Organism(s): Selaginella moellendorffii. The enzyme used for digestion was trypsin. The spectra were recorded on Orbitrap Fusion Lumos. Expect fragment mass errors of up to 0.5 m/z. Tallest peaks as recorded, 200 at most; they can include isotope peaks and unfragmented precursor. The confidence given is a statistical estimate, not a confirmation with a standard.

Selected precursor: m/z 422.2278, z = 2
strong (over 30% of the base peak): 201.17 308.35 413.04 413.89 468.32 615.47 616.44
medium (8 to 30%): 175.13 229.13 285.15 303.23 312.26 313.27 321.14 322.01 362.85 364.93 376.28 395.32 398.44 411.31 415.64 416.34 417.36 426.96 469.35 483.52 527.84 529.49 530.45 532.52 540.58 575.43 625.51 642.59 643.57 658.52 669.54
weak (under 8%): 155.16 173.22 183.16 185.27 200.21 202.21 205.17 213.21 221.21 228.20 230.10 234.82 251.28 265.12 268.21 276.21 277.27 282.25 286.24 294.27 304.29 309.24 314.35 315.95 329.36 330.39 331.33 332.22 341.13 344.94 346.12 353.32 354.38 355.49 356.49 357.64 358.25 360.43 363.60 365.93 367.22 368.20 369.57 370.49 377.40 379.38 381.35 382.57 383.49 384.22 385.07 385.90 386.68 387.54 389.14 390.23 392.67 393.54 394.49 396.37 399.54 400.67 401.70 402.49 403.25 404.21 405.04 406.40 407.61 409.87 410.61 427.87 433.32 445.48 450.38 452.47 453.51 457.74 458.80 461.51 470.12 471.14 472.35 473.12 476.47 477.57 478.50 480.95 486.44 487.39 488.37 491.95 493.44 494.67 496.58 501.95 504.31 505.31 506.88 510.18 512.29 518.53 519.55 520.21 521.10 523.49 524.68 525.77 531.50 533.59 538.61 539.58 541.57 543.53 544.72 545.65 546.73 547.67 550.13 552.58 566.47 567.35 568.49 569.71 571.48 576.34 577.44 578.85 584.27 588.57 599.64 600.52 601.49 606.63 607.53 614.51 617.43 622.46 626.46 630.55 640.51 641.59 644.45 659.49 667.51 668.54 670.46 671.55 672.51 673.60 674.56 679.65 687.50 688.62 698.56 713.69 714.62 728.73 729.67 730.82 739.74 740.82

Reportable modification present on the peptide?
None.

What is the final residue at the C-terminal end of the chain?
That is arginine (R).

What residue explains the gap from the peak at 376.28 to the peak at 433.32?
The separation is 57.04, consistent with glycine (G) at residue mass 57.02.

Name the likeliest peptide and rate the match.
DLFGVHR (99%)

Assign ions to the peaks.
175.13 y1+, 312.26 y2+, 411.31 y3+, 468.32 y4+, 615.47 y5+, 308.35 y5++, 364.93 y6++, 229.13 b2+, 376.28 b3+, 433.32 b4+, 669.54 b6+, 201.17 a2+, 413.04 prec-H2O++, 469.35 y4+ M+1, 616.44 y5+ M+1, 670.46 b6+ M+1

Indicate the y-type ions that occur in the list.
y1, y2, y3, y4, y5 and y6.

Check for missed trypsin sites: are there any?
No, none.

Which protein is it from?
Ferredoxin--nitrite reductase, chloroplastic (SELMODRAFT_178021, D8S9G0), residues 401 to 407 (not unique: other genes encoding it, 1).

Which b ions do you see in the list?
b2, b3, b4 and b6.